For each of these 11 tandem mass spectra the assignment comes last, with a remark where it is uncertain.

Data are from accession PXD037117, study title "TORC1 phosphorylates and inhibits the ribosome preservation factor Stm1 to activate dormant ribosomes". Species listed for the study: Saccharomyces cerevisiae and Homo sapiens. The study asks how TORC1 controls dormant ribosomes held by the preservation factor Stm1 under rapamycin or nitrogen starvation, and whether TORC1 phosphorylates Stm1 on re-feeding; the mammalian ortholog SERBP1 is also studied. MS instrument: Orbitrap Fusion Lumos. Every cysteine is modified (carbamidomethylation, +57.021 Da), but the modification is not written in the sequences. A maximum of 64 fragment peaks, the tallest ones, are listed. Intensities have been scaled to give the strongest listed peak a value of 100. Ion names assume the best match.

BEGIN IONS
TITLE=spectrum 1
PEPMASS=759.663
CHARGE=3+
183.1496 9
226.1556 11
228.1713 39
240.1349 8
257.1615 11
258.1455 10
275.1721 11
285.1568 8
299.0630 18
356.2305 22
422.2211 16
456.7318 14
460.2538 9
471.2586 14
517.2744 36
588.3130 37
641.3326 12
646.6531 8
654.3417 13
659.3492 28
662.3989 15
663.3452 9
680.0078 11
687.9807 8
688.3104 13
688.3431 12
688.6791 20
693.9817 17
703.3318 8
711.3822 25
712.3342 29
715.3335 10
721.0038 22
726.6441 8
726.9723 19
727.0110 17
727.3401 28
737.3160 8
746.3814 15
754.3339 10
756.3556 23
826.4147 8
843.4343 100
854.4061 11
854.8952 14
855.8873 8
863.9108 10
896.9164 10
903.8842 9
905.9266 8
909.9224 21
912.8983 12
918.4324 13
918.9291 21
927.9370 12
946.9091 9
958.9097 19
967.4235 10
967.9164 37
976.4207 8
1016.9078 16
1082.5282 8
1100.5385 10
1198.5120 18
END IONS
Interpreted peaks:
m/z 843.4343: y9
m/z 228.1713: b2
m/z 588.3130: y6
m/z 517.2744: y5
m/z 712.3342: y14++
m/z 727.3401: precursor-H3PO4+++ 13C
m/z 659.3492: y7
m/z 756.3556: b7-H3PO4
m/z 356.2305: b3
m/z 726.9723: y20+++ 13C
m/z 1198.5120: y12
m/z 727.0110: precursor-H3PO4+++
m/z 422.2211: y9++
m/z 1016.9078: y19-NH3++
m/z 746.3814: y8
m/z 456.7318: y10-H3PO4++
m/z 471.2586: b4
m/z 275.1721: y2
m/z 257.1615: y2-H2O
m/z 226.1556: internal PK
m/z 1100.5385: y12-H3PO4
m/z 258.1455: y2-NH3
m/z 663.3452: y14-H3PO4++
m/z 460.2538: y4
m/z 703.3318: y14-H2O++
m/z 826.4147: y9-NH3
m/z 976.4207: y19-H3PO4++
m/z 726.6441: y20+++
Candidates: {"VKQDSES(+79.97)PKSTS(+79.97)PSAAGGQQK": "favoured", "VKQDS(+79.97)ESPKSTS(+79.97)PSAAGGQQK": "outside chance", "VKQDSES(+79.97)PKS(+79.97)TSPSAAGGQQK": "outside chance"}

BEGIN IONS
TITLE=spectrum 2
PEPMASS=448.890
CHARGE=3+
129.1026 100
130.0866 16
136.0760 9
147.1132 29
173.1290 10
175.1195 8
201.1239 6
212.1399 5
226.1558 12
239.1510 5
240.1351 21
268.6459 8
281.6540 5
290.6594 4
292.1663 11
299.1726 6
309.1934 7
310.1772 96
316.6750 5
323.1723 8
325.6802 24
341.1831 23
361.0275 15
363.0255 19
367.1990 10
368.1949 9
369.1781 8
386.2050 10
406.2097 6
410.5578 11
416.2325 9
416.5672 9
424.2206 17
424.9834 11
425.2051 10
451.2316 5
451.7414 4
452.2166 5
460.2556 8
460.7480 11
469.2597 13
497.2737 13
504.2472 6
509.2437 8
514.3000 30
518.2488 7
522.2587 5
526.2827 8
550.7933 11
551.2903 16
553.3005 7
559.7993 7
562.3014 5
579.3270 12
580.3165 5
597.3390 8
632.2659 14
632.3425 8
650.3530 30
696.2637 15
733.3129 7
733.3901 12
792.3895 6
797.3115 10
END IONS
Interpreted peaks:
m/z 129.1026: y1-H2O
m/z 310.1772: y2
m/z 650.3530: y5
m/z 514.3000: b4
m/z 147.1132: y1
m/z 325.6802: y5++
m/z 341.1831: internal PKD
m/z 240.1351: b2-NH3
m/z 130.0866: y1-NH3
m/z 497.2737: b4-NH3
m/z 469.2597: b8-H3PO4++
m/z 226.1558: internal PK
m/z 733.3901: y6-H3PO4
m/z 550.7933: b9-H3PO4++
m/z 292.1663: y2-H2O
m/z 386.2050: b3
m/z 367.1990: y6-H3PO4++
m/z 425.2051: y3
m/z 416.5672: precursor-H3PO4+++ 13C
m/z 416.2325: precursor-H3PO4+++
m/z 136.0760: immonium Y
m/z 368.1949: b3-H2O
m/z 509.2437: b8-H2O++
m/z 632.3425: y5-H2O
m/z 597.3390: b5-H3PO4
m/z 369.1781: b3-NH3
m/z 553.3005: y4
m/z 518.2488: b8++
m/z 559.7993: y9-H3PO4++
m/z 299.1726: b5-H3PO4++
m/z 504.2472: internal PKDY
m/z 239.1510: b2-H2O
m/z 316.6750: y5-H2O++
Candidates: {"KQEKT(+79.97)PKDYK": "secure"}

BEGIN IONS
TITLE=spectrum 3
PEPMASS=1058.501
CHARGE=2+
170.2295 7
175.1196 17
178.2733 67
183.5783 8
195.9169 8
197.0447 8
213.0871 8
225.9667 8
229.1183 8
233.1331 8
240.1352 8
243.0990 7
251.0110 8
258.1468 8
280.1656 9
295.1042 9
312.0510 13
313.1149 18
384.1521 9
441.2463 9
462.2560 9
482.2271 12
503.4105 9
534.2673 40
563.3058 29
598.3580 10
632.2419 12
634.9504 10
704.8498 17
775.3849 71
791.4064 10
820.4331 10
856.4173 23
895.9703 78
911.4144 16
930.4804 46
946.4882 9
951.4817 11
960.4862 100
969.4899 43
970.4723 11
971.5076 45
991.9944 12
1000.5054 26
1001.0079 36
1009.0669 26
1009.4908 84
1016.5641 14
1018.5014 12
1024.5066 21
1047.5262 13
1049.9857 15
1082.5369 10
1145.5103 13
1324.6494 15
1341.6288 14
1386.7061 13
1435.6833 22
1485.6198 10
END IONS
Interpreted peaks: -
Candidates: unassigned

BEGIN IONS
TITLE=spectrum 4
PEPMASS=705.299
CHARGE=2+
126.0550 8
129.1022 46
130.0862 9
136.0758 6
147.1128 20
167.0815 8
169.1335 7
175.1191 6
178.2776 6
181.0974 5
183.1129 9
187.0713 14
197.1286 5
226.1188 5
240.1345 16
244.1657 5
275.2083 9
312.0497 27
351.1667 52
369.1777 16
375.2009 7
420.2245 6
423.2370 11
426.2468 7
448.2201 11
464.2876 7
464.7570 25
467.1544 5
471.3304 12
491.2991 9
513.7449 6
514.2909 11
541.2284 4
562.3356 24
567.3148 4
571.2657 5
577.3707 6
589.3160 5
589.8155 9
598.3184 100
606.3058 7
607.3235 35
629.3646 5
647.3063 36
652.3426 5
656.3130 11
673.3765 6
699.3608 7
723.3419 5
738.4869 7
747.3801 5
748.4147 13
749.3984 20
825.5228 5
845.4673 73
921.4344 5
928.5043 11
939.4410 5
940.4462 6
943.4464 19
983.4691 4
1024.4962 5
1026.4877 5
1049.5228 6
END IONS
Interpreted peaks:
m/z 845.4673: y7-H3PO4
m/z 129.1022: y1-H2O
m/z 562.3356: y5-H3PO4
m/z 147.1128: y1
m/z 943.4464: y7
m/z 369.1777: b4-H3PO4
m/z 187.0713: b2
m/z 748.4147: y6-H3PO4
m/z 656.3130: precursor-H3PO4++
m/z 423.2370: y7-H3PO4++
m/z 275.2083: y2
m/z 491.2991: y4-H3PO4
m/z 130.0862: y1-NH3
m/z 513.7449: y8-H3PO4++
m/z 467.1544: b4
m/z 1026.4877: y8-H3PO4
m/z 723.3419: b7-H3PO4
m/z 571.2657: y4-H2O
Candidates: {"EGVT(+79.97)PWAS(+79.97)FKK": "secure"}

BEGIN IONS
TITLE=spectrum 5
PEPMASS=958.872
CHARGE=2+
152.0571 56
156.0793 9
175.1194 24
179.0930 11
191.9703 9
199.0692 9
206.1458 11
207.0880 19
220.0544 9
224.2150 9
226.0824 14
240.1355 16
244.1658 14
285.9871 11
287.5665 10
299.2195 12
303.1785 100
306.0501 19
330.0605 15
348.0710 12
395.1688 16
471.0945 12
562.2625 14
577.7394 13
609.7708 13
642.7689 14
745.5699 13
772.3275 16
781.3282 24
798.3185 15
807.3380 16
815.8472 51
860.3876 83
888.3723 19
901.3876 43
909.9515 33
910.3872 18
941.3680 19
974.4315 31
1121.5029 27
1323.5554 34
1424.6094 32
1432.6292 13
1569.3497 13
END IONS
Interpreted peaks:
m/z 303.1785: y2
m/z 860.3876: y8
m/z 815.8472: y15-H2O++
m/z 1323.5554: y12
m/z 1424.6094: y13
m/z 974.4315: y9
m/z 1121.5029: y10
m/z 175.1194: y1
m/z 395.1688: b4-H3PO4
m/z 772.3275: y14-H2O++
m/z 562.2625: y5
Candidates: {"S(+79.97)TSHTSDFNPNSGSDQR": "uncertain", "STS(+79.97)HTSDFNPNSGSDQR": "uncertain", "ST(+79.97)SHTSDFNPNSGSDQR": "outside chance"}

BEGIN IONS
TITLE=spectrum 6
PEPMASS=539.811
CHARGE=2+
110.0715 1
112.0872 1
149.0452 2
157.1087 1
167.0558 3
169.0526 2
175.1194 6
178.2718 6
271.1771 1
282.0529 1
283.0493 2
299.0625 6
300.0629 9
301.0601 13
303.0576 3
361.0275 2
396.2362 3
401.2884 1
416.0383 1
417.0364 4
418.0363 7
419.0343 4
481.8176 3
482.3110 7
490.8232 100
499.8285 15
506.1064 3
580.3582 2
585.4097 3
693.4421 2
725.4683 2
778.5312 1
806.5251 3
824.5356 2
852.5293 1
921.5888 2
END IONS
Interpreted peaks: -
Candidates: unassigned

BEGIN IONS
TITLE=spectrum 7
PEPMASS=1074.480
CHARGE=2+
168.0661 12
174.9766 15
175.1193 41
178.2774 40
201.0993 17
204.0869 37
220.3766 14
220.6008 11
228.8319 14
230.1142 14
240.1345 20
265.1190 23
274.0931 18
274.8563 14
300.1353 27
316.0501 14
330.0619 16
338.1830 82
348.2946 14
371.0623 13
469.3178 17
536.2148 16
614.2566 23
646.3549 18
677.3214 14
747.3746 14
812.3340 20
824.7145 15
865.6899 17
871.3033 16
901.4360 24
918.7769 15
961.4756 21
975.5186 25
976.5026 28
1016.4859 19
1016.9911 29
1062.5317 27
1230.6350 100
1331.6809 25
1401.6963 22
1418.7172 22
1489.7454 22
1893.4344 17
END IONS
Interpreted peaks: -
Candidates: unidentified

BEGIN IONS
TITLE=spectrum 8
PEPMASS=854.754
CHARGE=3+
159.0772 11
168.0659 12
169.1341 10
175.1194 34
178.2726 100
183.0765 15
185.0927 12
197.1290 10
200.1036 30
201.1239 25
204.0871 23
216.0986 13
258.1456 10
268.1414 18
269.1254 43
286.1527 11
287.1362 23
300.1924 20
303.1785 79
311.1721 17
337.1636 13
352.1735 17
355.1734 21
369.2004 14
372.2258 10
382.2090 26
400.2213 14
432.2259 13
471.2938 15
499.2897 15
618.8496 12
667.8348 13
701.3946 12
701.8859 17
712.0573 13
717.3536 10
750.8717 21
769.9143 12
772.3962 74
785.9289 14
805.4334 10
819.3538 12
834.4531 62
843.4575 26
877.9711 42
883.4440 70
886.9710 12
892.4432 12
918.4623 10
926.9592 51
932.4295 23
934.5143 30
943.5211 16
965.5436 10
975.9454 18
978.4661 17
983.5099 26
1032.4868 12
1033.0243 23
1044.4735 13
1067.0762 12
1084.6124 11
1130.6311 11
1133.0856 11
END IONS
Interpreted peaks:
m/z 303.1785: y2
m/z 772.3962: y7
m/z 883.4440: y16-H3PO4++
m/z 926.9592: y17-H3PO4++
m/z 269.1254: b3-H2O
m/z 175.1194: y1
m/z 200.1036: b2
m/z 382.2090: b4-H2O
m/z 201.1239: internal SL
m/z 287.1362: b3
m/z 932.4295: y16++
m/z 750.8717: y13-H3PO4++
m/z 300.1924: internal SLV
m/z 975.9454: y17++
m/z 471.2938: a5
m/z 499.2897: b5
m/z 183.0765: b2-NH3
m/z 400.2213: b4
m/z 667.8348: y11++
m/z 216.0986: internal QS
m/z 185.0927: internal SP
m/z 618.8496: y11-H3PO4++
m/z 1032.4868: y18++
m/z 286.1527: y2-NH3
m/z 1133.0856: y21-H3PO4++
m/z 1130.6311: b12-H3PO4
m/z 159.0772: internal AS
m/z 258.1456: internal VAS
m/z 197.1290: internal PV
m/z 805.4334: b15++
m/z 372.2258: a4
m/z 169.1341: internal PV-CO
Candidates: {"AQSLVISPPAPS(+79.97)PRKT(+79.97)PVASDQR": "secure"}

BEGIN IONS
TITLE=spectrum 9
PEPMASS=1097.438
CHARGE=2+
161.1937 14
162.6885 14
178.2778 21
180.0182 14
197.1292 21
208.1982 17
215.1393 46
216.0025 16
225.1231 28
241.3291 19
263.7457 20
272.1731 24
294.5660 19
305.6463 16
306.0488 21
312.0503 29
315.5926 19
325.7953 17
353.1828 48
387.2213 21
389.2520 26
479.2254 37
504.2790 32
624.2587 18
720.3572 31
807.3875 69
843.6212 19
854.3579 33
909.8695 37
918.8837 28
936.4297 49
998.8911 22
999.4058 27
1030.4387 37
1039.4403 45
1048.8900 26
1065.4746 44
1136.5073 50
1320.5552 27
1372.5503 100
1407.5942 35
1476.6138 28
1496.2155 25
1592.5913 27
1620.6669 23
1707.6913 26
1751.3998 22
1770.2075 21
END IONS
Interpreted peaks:
m/z 807.3875: y7
m/z 1136.5073: y10
m/z 936.4297: y8
m/z 353.1828: b3-H2O
m/z 215.1393: a2
m/z 1065.4746: y9
m/z 1407.5942: y13-H3PO4
m/z 504.2790: y4
m/z 720.3572: y6
m/z 225.1231: b2-H2O
m/z 1320.5552: y12-H3PO4
m/z 1592.5913: y14
m/z 389.2520: y3
Candidates: {"EIQSGSSSS(+79.97)DAEESSEDNKK": "favoured", "EIQSGSSS(+79.97)SDAEESSEDNKK": "outside chance", "EIQSGSS(+79.97)SSDAEESSEDNKK": "outside chance"}

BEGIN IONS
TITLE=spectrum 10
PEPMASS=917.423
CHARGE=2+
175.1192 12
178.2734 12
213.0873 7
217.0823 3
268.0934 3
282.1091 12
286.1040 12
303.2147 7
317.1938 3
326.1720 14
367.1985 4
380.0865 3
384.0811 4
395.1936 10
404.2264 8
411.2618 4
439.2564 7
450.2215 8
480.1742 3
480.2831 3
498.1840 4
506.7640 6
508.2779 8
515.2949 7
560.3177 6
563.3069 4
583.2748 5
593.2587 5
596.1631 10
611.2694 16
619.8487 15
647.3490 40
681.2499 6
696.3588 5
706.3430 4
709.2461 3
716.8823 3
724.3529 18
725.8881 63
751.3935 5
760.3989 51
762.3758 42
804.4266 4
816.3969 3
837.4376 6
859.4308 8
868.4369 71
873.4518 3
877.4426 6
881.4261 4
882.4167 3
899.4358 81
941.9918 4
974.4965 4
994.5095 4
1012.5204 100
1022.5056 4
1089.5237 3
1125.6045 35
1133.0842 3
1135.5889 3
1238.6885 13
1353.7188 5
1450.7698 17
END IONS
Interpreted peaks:
m/z 1012.5204: y10
m/z 899.4358: y9
m/z 868.4369: precursor-H3PO4++
m/z 725.8881: y14++
m/z 760.3989: y15-H3PO4++
m/z 762.3758: y8
m/z 647.3490: y7
m/z 1125.6045: y11
m/z 724.3529: b7-H3PO4
m/z 1450.7698: y14
m/z 611.2694: b6-H3PO4
m/z 619.8487: y12++
m/z 326.1720: internal PDL
m/z 1238.6885: y12
m/z 286.1040: b3-H3PO4
m/z 175.1192: y1
m/z 596.1631: b5
m/z 450.2215: y9++
m/z 404.2264: y4
m/z 439.2564: internal PDLI
m/z 213.0873: internal PD
m/z 837.4376: b8-H3PO4
m/z 560.3177: y6
m/z 681.2499: a6
m/z 506.7640: y10++
m/z 1353.7188: y13
m/z 498.1840: b5-H3PO4
m/z 563.3069: y11++
m/z 384.0811: b3
m/z 994.5095: y10-H2O
m/z 974.4965: b9-H3PO4
m/z 881.4261: y9-H2O
m/z 709.2461: b6
m/z 217.0823: b2
m/z 1089.5237: b10-H3PO4
m/z 716.8823: y14-H2O++
m/z 882.4167: y9-NH3
m/z 380.0865: internal S(+79.97)PD
m/z 317.1938: y3
Candidates: {"SES(+79.97)PDLILHDSGVSAAR": "secure"}

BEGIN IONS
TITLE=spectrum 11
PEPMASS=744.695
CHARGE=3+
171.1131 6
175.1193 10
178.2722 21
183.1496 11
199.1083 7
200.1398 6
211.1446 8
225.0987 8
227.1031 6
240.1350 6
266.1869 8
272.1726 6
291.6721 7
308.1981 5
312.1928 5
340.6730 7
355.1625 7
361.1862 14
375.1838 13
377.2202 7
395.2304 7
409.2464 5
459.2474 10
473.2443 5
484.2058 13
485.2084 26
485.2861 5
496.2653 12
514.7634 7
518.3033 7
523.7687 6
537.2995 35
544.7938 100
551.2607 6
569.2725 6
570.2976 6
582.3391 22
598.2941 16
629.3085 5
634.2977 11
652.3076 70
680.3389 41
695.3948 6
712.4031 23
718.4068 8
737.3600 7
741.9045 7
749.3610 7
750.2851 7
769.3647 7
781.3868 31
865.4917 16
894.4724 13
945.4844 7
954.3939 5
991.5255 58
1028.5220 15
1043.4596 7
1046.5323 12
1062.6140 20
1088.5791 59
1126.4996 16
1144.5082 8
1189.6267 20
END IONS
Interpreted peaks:
m/z 544.7938: y10++
m/z 652.3076: b7-H3PO4
m/z 1088.5791: y10
m/z 991.5255: y9
m/z 680.3389: y6
m/z 781.3868: y7
m/z 1189.6267: y11
m/z 1126.4996: b11-H2O
m/z 894.4724: y8
m/z 375.1838: b8-H3PO4++
m/z 1046.5323: b11-H3PO4
m/z 183.1496: internal PI-CO
m/z 175.1193: y1
m/z 1144.5082: b11
m/z 211.1446: internal PI
m/z 225.0987: b2
m/z 945.4844: b10-H3PO4
m/z 1043.4596: b10
m/z 750.2851: b7
m/z 199.1083: internal TP
m/z 395.2304: internal PPVT
m/z 749.3610: b8-H3PO4
m/z 741.9045: y14++
m/z 340.6730: y6++
m/z 171.1131: internal TP-CO
m/z 569.2725: b6
m/z 551.2607: b6-H2O
m/z 523.7687: b11-H3PO4++
m/z 409.2464: internal TPPI
m/z 473.2443: b10-H3PO4++
m/z 312.1928: internal PIT
m/z 308.1981: internal PPI
Candidates: {"HSSGSLT(+79.97)PPVTPPITPSSSFR": "probable", "HSSGS(+79.97)LTPPVTPPITPSSSFR": "outside chance"}